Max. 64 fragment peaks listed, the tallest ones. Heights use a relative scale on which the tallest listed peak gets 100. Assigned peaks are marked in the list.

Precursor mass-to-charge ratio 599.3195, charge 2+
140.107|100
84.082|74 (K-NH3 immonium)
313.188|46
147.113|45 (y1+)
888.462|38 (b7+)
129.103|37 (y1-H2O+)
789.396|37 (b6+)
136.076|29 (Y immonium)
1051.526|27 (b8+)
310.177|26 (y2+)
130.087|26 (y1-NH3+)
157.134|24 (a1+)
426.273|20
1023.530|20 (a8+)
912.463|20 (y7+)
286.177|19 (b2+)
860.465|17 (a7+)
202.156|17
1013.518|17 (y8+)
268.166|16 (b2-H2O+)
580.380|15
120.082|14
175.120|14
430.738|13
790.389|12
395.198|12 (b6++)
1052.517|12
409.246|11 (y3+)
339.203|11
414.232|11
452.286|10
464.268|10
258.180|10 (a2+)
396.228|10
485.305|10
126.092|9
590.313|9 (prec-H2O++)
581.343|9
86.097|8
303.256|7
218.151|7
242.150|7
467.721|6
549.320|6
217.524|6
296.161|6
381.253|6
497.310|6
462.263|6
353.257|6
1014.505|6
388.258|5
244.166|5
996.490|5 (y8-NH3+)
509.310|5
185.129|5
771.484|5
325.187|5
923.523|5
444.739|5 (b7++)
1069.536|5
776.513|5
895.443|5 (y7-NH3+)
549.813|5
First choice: K[Propionyl]TTMRDVYK, fairly confident, 85% / anything else, doubtful, 15%
Formula: C52H88N14O16S; Theoretical neutral mass: 1196.6223 Da; Precursor error: +1.8 ppm; Share of listed intensity explained: 53%; Bond coverage: 5 of 8; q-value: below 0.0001; Organism: Homo sapiens

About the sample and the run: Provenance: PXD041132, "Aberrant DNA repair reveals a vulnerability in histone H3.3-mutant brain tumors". Material from Homo sapiens was analysed. Experimental condition: strain: U2OS; material: cells (histone gel bands from total extract). For digestion, trypsin was used. MS2 spectra: HCD, acquired on Q Exactive HF.